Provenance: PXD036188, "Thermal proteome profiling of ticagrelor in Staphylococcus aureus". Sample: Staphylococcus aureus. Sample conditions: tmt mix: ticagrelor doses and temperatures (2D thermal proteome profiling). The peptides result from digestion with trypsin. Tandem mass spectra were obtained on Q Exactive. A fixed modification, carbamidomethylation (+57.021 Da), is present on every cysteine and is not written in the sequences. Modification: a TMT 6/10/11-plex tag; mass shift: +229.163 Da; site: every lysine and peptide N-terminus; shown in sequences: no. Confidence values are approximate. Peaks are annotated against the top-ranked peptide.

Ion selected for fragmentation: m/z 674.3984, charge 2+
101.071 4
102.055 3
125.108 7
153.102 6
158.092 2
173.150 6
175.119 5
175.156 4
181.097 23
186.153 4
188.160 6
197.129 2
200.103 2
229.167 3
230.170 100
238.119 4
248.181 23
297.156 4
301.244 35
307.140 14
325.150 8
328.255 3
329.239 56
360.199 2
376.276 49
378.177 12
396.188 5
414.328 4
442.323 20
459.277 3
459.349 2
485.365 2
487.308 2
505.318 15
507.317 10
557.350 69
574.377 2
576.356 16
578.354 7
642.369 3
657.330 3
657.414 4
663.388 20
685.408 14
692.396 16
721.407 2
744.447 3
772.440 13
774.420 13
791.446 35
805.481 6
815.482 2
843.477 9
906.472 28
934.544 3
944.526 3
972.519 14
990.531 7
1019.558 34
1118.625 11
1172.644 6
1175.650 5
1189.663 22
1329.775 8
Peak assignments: 376.276 [y1 +K]; 505.318 [y2 +E]; 576.356 [y3 +A]; 663.388 [y4 +S]; 791.446 [y5 +Q]; 906.472 [y6 +D]; 1019.558 [y7 +I]; 329.239 [b1 +V]; 442.323 [b2 +I]; 557.350 [b3 +D]; 685.408 [b4 +Q]; 772.440 [b5 +S]; 843.477 [b6 +A]; 972.519 [b7 +E]; 487.308 [y2-18]; 774.420 [y5-17]; 301.244 [a1]; 414.328 [a2]; 657.414 [a4]; 744.447 [a5]; 815.482 [a6]; 944.526 [a7]; 101.071 [imm(Q)]; 102.055 [imm(E)]; 230.170 [whole tag]
Candidate sequences:
* VIDQSAEK | 0.99
Molecular formula: C53[13C]8H104N12[15N]2O19 | Monoisotopic mass: 1346.7811 Da | Share of listed intensity explained: 68% | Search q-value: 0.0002 | Taxon: Staphylococcus aureus